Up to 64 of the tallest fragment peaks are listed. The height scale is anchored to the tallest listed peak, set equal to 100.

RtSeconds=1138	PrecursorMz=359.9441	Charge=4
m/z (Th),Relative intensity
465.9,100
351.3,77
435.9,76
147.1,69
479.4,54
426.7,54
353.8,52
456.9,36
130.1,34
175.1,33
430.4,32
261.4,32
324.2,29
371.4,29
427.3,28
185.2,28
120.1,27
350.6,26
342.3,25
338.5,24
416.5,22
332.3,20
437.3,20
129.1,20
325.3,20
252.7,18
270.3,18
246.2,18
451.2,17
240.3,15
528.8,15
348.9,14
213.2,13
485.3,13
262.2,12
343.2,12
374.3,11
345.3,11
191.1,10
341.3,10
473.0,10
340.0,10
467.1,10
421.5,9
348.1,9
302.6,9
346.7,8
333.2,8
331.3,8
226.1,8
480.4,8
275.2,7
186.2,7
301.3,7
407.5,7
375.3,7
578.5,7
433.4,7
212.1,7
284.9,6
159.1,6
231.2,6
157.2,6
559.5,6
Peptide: KHDSVEYVFGKK [0.99]
Modified residues: none | Molecular formula: C66H101N17O19 | Calculated monoisotopic mass: 1435.7460 Da | Protein: 2-oxoglutarate dehydrogenase E1 component (odhA, A6QGW6) | Protein positions: 477-488 | Order taken from the database: K1-D3
Fragment annotation:
* 120.1 = Imm-F
* 147.1 = y1
* 191.1 = b3(2+)
* 275.2 = y2
* 332.3 = y3
* 348.9 = b6(2+)
* 371.4 = y6(2+)
* 430.4 = b7(2+)
* 435.9 = y7(2+)
* 451.2 = b4-NH3
* 479.4 = y4
* 480.4 = y4 13C
* 485.3 = y8(2+)
* 528.8 = y9(2+)
* 578.5 = y5

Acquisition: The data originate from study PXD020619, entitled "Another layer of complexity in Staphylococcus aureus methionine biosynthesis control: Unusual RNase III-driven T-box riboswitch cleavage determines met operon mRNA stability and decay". This one is from Staphylococcus aureus subsp. aureus str. Newman. Recorded for this sample: strain: Newman; material: cells; medium: chemically defined medium without methionine; treatment: methionine addition after methionine deprivation; dose: 10 mM methionine; time: 240 min after methionine addition; method: Orbitrap Elite, label-free. Digestion was done with trypsin. Peptide fragmentation: CID. Fragment m/z values are accurate only to about 0.5.